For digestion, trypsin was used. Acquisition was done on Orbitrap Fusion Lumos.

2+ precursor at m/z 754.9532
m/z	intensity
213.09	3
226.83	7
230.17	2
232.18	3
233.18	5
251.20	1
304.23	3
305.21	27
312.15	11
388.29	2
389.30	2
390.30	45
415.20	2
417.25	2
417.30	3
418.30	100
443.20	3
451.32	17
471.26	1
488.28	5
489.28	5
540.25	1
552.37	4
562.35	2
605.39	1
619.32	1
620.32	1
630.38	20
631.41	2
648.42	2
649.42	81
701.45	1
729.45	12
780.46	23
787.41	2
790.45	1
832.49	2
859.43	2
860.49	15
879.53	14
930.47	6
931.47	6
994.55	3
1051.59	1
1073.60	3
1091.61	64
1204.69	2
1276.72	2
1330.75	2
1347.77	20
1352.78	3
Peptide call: [TMTpro]-IPDVMPTK[TMTpro] [confident]
PTMs: a TMTpro tag on the N-terminus and a TMTpro tag on K8
Chemical formula: C56[13C]14H119N11[15N]4O18S
Mass error: -0.7 ppm
Share of listed intensity explained: 82%
Precursor neutral mass: 1507.892 Da
Fragment ions:
- internal PD, 213.09
- cleaved tag, 305.21
- internal PDV, 312.15
- a1, 390.30
- b1, 418.30
- internal PDVM, 443.20
- y1, 451.32
- internal PDVMP, 540.25
- y2, 552.37
- b3, 630.38
- y3-H2O, 631.41
- y3, 649.42
- a4, 701.45
- b4, 729.45
- y4, 780.46
- a5, 832.49
- b5, 860.49
- y5, 879.53
- y6, 994.55
- y7-H2O, 1073.60
- y7, 1091.61